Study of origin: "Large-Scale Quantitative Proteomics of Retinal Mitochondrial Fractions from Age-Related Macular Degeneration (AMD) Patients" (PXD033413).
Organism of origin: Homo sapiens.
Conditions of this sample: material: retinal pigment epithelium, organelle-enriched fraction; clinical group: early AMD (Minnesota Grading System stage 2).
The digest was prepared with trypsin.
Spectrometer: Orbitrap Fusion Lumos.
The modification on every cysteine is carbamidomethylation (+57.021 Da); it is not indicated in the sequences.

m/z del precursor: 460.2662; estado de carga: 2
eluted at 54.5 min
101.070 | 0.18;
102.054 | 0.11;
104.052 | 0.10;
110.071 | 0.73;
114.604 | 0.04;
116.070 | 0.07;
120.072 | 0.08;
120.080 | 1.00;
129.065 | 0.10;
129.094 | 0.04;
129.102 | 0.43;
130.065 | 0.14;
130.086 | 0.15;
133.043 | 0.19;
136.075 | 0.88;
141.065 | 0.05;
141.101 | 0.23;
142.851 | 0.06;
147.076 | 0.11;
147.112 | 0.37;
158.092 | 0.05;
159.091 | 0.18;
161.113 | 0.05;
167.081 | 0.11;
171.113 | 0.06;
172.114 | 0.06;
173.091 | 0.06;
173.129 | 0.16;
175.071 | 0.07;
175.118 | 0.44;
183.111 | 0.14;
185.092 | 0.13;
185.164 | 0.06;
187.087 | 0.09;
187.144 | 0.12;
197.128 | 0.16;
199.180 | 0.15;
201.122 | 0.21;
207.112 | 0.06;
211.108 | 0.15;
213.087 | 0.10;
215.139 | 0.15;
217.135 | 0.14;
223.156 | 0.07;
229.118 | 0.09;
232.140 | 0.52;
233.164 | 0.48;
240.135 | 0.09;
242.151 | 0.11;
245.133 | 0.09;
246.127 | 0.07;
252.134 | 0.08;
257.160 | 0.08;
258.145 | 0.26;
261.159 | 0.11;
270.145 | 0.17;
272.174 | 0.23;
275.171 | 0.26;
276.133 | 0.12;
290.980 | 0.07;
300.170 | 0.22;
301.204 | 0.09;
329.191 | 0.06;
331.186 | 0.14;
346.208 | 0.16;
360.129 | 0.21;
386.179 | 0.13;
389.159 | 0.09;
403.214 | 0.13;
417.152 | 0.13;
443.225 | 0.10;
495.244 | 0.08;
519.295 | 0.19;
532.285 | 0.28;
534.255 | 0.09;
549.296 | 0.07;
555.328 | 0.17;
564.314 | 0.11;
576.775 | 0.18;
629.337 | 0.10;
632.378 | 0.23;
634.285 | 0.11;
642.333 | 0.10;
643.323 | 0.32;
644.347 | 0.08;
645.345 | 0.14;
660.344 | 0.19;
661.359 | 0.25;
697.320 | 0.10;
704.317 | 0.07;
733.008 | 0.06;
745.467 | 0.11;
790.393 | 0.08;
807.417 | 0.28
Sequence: SSLIMLQK [90%]
PTMs: none
Matched intensity: 19%
Cleavages seen: 6 of 7
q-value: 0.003
Source protein: Protein Aster-C (GRAMD1C, Q8IYS0)
Residues: 639-646
Observed mass: 918.518 Da
Order not shown by the fragments: none
Fragment matches:
imm Q 101.070
imm M 104.052
y_1-H2O 129.102
y_1-NH3 130.086
a_2 147.076
y_1 147.112
b_2 175.071
y_2-H2O 257.160
y_2-NH3 258.145
b_3-H2O 270.145
y_2 275.171
y_4 519.295
b_5 532.285
y_5 632.378
y_6 745.467